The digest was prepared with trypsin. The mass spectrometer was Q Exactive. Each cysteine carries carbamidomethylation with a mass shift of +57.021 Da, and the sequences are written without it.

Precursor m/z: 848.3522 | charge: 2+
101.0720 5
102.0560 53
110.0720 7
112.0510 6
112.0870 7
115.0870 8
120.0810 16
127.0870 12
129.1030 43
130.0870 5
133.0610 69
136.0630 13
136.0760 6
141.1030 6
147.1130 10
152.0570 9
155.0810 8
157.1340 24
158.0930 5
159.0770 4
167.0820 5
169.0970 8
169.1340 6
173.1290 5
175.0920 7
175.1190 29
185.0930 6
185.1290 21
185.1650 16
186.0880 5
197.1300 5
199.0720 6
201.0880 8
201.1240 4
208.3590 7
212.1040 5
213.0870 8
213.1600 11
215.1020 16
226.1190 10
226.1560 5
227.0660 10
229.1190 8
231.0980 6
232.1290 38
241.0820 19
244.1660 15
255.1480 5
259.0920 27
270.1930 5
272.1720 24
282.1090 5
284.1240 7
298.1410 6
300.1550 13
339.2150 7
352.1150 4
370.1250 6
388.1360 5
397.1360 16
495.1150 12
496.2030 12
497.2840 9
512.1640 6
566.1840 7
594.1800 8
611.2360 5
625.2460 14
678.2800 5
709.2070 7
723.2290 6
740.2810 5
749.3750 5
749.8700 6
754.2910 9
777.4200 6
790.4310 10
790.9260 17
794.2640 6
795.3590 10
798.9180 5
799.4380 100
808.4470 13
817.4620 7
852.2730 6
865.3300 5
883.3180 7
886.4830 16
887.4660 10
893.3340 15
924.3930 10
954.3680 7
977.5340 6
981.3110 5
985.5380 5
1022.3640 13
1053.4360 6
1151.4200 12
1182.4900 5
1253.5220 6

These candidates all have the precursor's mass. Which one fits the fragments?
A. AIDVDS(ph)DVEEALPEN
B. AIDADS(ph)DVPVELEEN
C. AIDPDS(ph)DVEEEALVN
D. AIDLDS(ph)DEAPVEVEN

The answer is C. Matches among the b and y ions: 3 for A, 3 for B, 8 for C and 3 for D.

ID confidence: 0.99
Peak assignments: {"102.0560": "imm. E", "133.0610": "y1", "157.1340": "a2", "185.1290": "b2", "215.1020": "y2-NH3", "232.1290": "y2", "300.1550": "b3", "370.1250": "EEE-H2O internal", "388.1360": "EEE internal", "495.1150": "DPDS(ph) internal", "594.1800": "PDS(ph)DV internal", "723.2290": "PDS(ph)DVE internal", "794.2640": "b7", "795.3590": "b8-H3PO4", "865.3300": "a8", "893.3340": "b8", "924.3930": "b9-H3PO4", "1022.3640": "b9", "1053.4360": "b10-H3PO4", "1151.4200": "b10", "1182.4900": "b11-H3PO4", "1253.5220": "b12-H3PO4"}